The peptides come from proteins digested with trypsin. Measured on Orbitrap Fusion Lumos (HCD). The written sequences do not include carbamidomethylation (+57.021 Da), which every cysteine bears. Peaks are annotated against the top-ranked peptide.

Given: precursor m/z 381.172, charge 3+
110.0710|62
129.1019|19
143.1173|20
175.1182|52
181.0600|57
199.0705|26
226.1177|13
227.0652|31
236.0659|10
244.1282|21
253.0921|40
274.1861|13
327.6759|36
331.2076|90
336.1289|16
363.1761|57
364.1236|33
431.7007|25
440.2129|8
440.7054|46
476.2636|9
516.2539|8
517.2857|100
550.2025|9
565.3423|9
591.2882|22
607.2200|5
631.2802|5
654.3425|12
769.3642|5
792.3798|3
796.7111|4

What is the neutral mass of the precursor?
Result 1140.494 Da; calc: (m/z − 1.00728) × 3.

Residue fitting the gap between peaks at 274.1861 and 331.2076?
Between the peaks lies a gap of 57.0215, matching glycine (G), for which the residue mass is 57.0215.

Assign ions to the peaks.
175.1182: y1 | 274.1861: y2 | 331.2076: y3 | 517.2857: y4 | 654.3425: y5 | 327.6759: y5++ | 769.3642: y6 | 440.2129: y7-H2O++ | 440.7054: y7-NH3++ | 227.0652: b2-H2O | 253.0921: int. DH | 110.0710: imm(H)

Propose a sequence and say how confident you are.
EDQDHWGVR (confidence 99%)

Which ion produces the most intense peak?
The signal at m/z 517.2857 is annotated y4: the last 4 residues (WGVR), charge 1+.

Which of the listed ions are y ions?
y1, y2, y3, y4, y5 and y6.

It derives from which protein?
Beta-ketoadipyl CoA thiolase (MSMEG_5273, A0R2Y1), residues 188 to 196.

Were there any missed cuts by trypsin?
Missed sites: 0.